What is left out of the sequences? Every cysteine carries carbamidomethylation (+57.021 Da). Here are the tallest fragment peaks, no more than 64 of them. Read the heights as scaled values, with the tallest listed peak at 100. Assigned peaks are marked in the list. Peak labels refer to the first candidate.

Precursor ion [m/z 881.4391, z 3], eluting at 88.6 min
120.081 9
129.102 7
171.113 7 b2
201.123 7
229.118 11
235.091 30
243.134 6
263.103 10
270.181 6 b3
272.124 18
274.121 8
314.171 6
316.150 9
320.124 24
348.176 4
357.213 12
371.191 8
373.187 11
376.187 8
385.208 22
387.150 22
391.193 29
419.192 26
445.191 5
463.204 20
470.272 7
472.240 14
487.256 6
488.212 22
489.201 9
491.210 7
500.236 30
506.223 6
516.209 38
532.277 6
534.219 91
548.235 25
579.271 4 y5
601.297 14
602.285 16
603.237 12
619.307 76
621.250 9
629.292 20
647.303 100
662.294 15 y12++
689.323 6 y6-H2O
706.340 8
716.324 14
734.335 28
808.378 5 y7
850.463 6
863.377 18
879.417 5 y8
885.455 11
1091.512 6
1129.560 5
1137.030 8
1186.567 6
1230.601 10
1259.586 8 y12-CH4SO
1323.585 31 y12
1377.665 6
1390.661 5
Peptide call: VAVAEPAPAVETALPAM(+15.99)EATQSSTER
How sure: low, 60%
Could also be: something else (low, 40%)
Precursor neutral mass: 2641.295 Da
Likely interfering peptide: LEAAFTSDLGGYDKFK, 2+, precursor 881.44. Ions: b2 243.13, b3 314.17, b4 385.21, b5 532.28, y11 1230.60, y12 1377.67

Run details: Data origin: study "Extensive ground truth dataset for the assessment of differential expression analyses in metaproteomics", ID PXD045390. The peptides result from digestion with trypsin. Instrument and fragmentation method: Orbitrap Exploris 480, HCD.